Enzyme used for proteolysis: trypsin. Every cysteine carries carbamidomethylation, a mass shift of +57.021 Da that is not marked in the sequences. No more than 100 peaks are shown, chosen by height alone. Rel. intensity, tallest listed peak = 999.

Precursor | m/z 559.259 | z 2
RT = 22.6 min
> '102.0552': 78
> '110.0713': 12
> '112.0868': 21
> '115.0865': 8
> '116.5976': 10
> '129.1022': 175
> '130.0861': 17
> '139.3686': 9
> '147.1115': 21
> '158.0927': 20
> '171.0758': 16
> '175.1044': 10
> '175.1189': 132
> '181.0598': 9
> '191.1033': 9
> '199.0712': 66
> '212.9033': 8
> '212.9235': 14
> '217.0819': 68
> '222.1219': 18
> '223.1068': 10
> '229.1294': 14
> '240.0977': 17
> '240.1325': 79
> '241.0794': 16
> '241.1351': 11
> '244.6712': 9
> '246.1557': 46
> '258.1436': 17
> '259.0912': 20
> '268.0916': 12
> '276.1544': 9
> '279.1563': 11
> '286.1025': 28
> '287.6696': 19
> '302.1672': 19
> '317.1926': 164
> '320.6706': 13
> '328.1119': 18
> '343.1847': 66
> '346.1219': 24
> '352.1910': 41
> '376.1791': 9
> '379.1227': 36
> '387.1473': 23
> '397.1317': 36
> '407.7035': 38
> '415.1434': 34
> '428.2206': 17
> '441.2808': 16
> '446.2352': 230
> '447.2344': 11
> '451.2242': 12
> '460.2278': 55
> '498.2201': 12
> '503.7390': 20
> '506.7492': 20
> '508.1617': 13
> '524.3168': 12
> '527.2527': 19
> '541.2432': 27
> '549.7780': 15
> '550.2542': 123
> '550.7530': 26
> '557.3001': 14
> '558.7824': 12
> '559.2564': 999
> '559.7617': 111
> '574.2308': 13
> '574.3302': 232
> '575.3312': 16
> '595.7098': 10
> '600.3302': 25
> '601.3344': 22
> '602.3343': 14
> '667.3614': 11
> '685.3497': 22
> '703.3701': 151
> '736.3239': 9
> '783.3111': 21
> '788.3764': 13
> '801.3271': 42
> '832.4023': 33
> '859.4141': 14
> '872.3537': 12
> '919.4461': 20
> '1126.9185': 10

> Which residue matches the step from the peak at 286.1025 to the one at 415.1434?
For a gap of 129.0409, the match is glutamate (E), with residue mass 129.0426.

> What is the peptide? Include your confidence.
(pyro)-QSSEEKEAAR
Reliability: 0.99

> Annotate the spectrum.
immonium E 102.0552 | immonium R-NH3 112.0868 | y1-NH3 158.0927 | a2 171.0758 | y1 175.1189 | b2-H2O 181.0598 | b2 199.0712 | int SE 217.0819 | y2-NH3 229.1294 | int EK-H2O 240.1325 | int EE-H2O 241.0794 | int EK-H2O isotope 241.1351 | y2 246.1557 | int EK 258.1436 | int EE 259.0912 | b3-H2O 268.0916 | y5-NH3++ 279.1563 | b3 286.1025 | y5++ 287.6696 | y3 317.1926 | int SEE-H2O 328.1119 | y6-H2O++ 343.1847 | int SEE 346.1219 | y6++ 352.1910 | a4 387.1473 | b4-H2O 397.1317 | y7-H2O++ 407.7035 | b4 415.1434 | y4-H2O 428.2206 | y4 446.2352 | y4 isotope 447.2344 | y8-H2O++ 451.2242 | y8++ 460.2278 | y9++ 503.7390 | precursor-H2O++ 550.2542 | precursor-H2O++ isotope 550.7530 | y5-NH3 557.3001 | precursor++ 559.2564 | precursor++ isotope 559.7617 | y5 574.3302 | y5 isotope 575.3312 | y6 703.3701 | b7-H2O 783.3111 | b7 801.3271 | b8 872.3537 | y8 919.4461

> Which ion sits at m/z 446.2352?
Ion y4 is the peak at m/z 446.2352: the last 4 residues (EAAR), charge 1+.

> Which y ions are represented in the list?
y1, y2, y3, y4, y5, y6, y8 and y9.